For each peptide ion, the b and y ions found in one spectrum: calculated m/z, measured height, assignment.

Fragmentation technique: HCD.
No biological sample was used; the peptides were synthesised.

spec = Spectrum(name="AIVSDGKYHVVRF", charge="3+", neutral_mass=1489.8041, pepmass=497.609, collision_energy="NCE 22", mzs=[166.086,185.128,284.197,329.195,421.256,486.251,486.256,503.285,520.324,560.799,604.315,653.849,710.391], intensities=[0.21,0.23,0.05,0.02,0.02,0.04,0.04,0.04,0.02,0.06,0.46,1.00,0.02], ion=["y1","b2","b3","y5++","y3","b9++","b5","y8++","y4","y9++","y10++","y11++","y12++"])

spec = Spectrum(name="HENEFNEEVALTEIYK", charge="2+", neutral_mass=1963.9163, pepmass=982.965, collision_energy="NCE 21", mzs=[147.113,267.109,310.176,381.152,423.260,510.194,552.303,600.252,653.350,657.263,766.435,828.381,837.472,909.913,914.436,936.540,1029.391,1065.583,1128.459,1194.625,1199.496,1308.668,1312.580,1413.628,1455.737,1542.671,1584.779,1655.755,1698.822,1827.865], intensities=[0.13,0.78,0.46,0.12,0.21,0.24,0.21,0.13,0.32,0.18,0.24,0.25,0.42,0.20,0.33,0.13,0.17,0.31,0.36,0.17,0.27,0.41,0.43,0.13,0.37,0.32,0.17,0.34,1.00,0.20], ion=["y1","b2","y2","b3","y3","b4","y4","b10++","y5","b5","y6","b14++","y7","b15++","y15++","y8","b8","y9","b9","y10","b10","y11","b11","b12","y12","b13","y13","b14","y14","y15"])

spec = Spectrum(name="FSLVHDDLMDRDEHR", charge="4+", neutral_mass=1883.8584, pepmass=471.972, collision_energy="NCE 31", mzs=[175.119,235.108,292.663,312.178,320.143,356.678,407.690,414.191,441.220,479.712,480.209,513.232,536.254,550.927,556.247,579.937,593.767,651.281,712.349,719.810,769.344], intensities=[0.21,0.07,0.01,0.22,0.01,0.12,0.01,0.02,0.08,0.06,1.00,0.38,0.22,0.15,0.02,0.50,0.22,0.47,0.02,0.65,0.29], ion=["y1","b2","b5++","y2","y7+++","y5++","b7++","y6++","y3","y7++","y11+++","y12+++","y8++","y13+++","y4","y14+++","y9++","y10++","y5","y11++","y12++"])

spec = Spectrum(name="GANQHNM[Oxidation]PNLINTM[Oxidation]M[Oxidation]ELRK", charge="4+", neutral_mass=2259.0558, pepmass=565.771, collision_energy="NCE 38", mzs=[129.066,147.113,243.109,303.214,385.156,416.298,420.209,470.733,508.226,527.755,545.341,547.246,584.297,622.269,692.376,697.860,746.387,769.305,839.411,940.459,1054.502], intensities=[1.00,0.83,0.27,0.40,0.18,0.74,0.14,0.19,0.16,0.52,0.59,0.12,0.33,0.70,0.84,0.12,0.14,0.60,0.40,0.45,0.75], ion=["b2","y1","b3","y2","b7++","y3","y6++","y7++","b5","y8++","y4","b10++","y9++","b6","y5","y11++","y12++","b7","y6","y7","y8"])

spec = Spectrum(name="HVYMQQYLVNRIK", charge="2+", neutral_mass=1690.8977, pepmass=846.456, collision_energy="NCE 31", mzs=[237.135,400.198,416.298,530.341,531.238,629.409,659.297,716.861,728.392,742.493,773.403,777.927,787.356,905.557,1033.615,1161.674,1292.714,1455.778,1554.846], intensities=[1.00,0.21,0.04,0.12,0.10,0.11,0.07,0.12,0.14,0.14,0.09,0.12,0.06,0.15,0.19,0.17,0.28,0.98,0.12], ion=["b2","b3","y3","y4","b4","y5","b5","b11++","y11++","y6","b12++","y12++","b6","y7","y8","y9","y10","y11","y12"])

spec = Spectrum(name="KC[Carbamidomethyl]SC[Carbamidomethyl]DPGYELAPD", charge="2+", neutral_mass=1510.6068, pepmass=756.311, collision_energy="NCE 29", mzs=[134.045,231.098,289.133,302.135,403.152,415.219,484.684,536.196,549.205,605.747,641.266,651.223,805.297,861.399,968.360,1097.403,1210.487,1281.524], intensities=[0.01,1.00,0.01,0.09,0.02,0.01,0.02,0.01,0.08,0.03,0.03,0.12,0.05,0.01,0.05,0.14,0.05,0.21], ion=["y1","y2","b2","y3","b7++","y4","b8++","b4","b9++","b10++","b11++","b5","b7","y8","b8","b9","b10","b11"])

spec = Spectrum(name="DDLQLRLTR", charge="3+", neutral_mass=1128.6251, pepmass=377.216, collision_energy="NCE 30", mzs=[175.119,231.061,273.180,329.722,389.251,393.751,450.293,507.806], intensities=[0.35,0.09,0.11,0.35,0.10,0.69,1.00,0.22], ion=["y1","b2","y4++","y5++","y3","y6++","y7++","y8++"])

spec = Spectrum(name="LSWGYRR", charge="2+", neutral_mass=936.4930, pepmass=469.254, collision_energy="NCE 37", mzs=[175.119,201.123,276.156,331.220,369.196,412.712,494.283,551.305,737.384,763.389,824.416], intensities=[1.00,0.19,0.06,0.01,0.52,0.81,0.04,0.23,0.15,0.09,0.19], ion=["y1","b2","y4++","y2","y5++","y6++","y3","y4","y5","b6","y6"])

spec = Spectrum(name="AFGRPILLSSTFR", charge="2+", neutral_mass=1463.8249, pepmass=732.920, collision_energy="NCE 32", mzs=[175.119,219.113,276.134,322.187,423.235,432.235,478.290,510.267,517.306,595.356,597.299,623.867,642.372,697.401,710.383,755.456,823.467,868.540,936.551,955.572,1033.604,1042.604,1143.652,1290.720], intensities=[0.26,0.13,0.03,0.03,0.02,0.44,0.02,0.03,0.07,0.01,0.10,0.03,0.02,0.03,0.11,0.07,0.12,0.12,0.04,0.05,1.00,0.05,0.08,0.08], ion=["y1","b2","b3","y2","y3","b4","b9++","y4","y9++","y10++","y5","y11++","b6","y12++","y6","b7","y7","b8","y8","b9","y9","b10","b11","b12"])

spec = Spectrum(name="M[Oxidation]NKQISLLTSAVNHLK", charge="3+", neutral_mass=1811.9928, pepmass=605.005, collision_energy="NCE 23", mzs=[147.113,260.197,341.206,359.681,384.722,416.223,435.246,472.765,491.788,511.299,523.289,591.846,602.324,610.367,681.404,718.355,768.436,777.409,831.439,833.951,869.484,982.568], intensities=[0.40,0.19,0.07,0.08,0.16,0.40,0.60,0.33,0.25,0.19,0.40,0.13,0.21,0.60,0.52,0.20,0.85,0.14,0.60,0.14,1.00,0.16], ion=["y1","y2","y6++","b6++","y7++","b7++","y8++","b8++","y9++","y4","b9++","y11++","b11++","y5","y6","b6","y7","b14++","b7","b15++","y8","y9"])

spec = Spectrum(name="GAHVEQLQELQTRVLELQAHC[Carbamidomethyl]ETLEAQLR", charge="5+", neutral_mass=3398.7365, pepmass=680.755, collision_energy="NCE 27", mzs=[129.066,175.119,244.153,266.125,288.203,308.674,311.651,365.193,368.193,416.262,432.222,487.299,494.236,496.743,553.285,616.341,622.294,628.806,664.325,667.839,689.365,723.048,728.354,729.425,735.378,761.073,765.734,784.896,795.423,803.429,814.417,830.473,846.443,849.417,857.431,863.437,889.129,916.487,926.824,959.516,969.510,971.822,992.480,1119.546], intensities=[0.04,0.10,0.02,0.10,0.09,0.01,0.12,0.11,0.23,0.13,0.14,0.38,0.15,0.11,0.03,0.42,0.69,0.11,0.10,0.04,0.04,0.13,0.04,0.07,0.36,0.03,0.49,0.08,0.04,0.49,0.04,0.05,1.00,0.11,0.05,0.10,0.52,0.08,0.05,0.06,0.04,0.04,0.12,0.07], ion=["b2","y1","y4++","b3","y2","y5++","b6++","b4","b7++","y3","b8++","y4","b5","b9++","b10++","y5","b6","y10++","y11++","b12++","y17+++","y18+++","y12++","y6","b7","b20+++","y19+++","y13++","b14++","y20+++","b21+++","y7","y21+++","y14++","b22+++","b8","y22+++","b16++","y23+++","y8","y24+++","b25+++","b9","y9"])